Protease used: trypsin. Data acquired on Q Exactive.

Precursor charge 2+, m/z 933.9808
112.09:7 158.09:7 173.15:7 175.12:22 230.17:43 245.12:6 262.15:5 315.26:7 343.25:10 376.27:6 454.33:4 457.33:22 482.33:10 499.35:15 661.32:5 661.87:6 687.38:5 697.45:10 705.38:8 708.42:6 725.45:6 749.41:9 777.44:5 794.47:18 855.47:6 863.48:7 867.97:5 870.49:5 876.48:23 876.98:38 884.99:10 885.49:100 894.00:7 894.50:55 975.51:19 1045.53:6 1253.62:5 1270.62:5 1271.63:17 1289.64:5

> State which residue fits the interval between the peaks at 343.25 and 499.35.
With a residue mass of 156.10, arginine (R) matches the gap of 156.10.

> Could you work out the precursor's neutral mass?
Using (m/z − 1.00728) × 2, the mass is 1865.947 Da.

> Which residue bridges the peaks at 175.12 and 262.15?
The gap equals 87.03 and corresponds to serine (S), which has a residue mass of 87.03.

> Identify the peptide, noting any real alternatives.
(+229.16)-LRPES(+79.97)PESLTSVSR
Estimated probability: 99%

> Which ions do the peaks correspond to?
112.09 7 immonium R-NH3
158.09 7 y1-NH3
173.15 7 ?
175.12 22 y1
230.17 43 tag ion
245.12 6 y2-NH3
262.15 5 y2
315.26 7 a1
343.25 10 b1
376.27 6 ?
454.33 4 ?
457.33 22 ?
482.33 10 b2-NH3
499.35 15 b2
661.32 5 ?
661.87 6 ?
687.38 5 ?
697.45 10 a4
705.38 8 ?
708.42 6 b4-NH3
725.45 6 b4
749.41 9 y7
777.44 5 ?
794.47 18 b5-H3PO4
855.47 6 ?
863.48 7 ?
867.97 5 ?
870.49 5 ?
876.48 23 ?
876.98 38 ?
884.99 10 p-H3PO4(2+)
885.49 100 ?
894.00 7 ?
894.50 55 ?
975.51 19 y9
1045.53 6 ?
1253.62 5 ?
1270.62 5 y12-H3PO4
1271.63 17 ?
1289.64 5 ?

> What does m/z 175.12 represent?
mz=175.12; ion=y1; description=the last residue (R), charge 1+

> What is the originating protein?
Coiled-coil domain-containing protein 86 (CCDC86, Q9H6F5), residues 14 to 27.

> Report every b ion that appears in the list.
b1, b2 and b4.